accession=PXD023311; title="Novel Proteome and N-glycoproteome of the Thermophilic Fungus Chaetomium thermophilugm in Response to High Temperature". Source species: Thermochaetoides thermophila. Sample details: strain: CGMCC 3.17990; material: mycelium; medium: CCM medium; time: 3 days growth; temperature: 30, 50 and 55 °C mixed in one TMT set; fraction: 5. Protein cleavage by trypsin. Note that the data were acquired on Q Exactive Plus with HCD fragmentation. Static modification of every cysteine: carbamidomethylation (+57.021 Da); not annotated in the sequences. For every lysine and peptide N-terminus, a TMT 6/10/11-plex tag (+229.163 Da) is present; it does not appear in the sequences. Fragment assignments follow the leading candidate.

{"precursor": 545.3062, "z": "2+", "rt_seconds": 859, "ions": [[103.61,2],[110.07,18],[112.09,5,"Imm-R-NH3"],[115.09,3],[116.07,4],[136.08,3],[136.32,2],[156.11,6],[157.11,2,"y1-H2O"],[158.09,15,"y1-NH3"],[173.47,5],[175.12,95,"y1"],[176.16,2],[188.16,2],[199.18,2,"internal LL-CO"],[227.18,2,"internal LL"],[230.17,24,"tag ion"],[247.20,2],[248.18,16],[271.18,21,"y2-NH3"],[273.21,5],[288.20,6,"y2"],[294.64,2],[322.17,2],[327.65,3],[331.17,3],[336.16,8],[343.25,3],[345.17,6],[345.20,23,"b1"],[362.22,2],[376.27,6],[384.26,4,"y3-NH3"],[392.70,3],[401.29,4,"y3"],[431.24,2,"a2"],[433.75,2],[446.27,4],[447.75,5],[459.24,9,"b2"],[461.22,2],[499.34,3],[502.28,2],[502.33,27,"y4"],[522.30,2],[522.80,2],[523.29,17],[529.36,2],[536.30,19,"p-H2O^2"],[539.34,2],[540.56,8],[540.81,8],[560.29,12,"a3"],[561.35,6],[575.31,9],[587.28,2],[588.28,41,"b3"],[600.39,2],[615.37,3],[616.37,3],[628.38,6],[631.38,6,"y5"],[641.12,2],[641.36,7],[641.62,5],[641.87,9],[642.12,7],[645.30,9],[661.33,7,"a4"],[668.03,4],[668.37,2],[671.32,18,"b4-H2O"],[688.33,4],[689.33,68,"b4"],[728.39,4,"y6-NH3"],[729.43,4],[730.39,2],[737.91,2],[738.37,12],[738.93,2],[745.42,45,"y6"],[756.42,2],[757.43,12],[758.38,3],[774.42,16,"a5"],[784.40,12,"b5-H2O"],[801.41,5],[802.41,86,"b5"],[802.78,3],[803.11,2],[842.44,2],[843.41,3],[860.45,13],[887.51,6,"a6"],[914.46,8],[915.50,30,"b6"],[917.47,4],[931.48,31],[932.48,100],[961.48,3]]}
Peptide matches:
  DNETLLR, secure, 99%
Monoisotopic mass: 1088.6029 Da | Mass error: -4.6 ppm | Matched intensity: 57% | Bonds covered: 6 of 6 | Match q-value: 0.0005 | Protein: Methyltransferase domain-containing protein (CTHT_0030420, G0S3S1) | Location: 163-169 | Neutral mass: 1088.598 Da | Order not fixed by the main ion series: none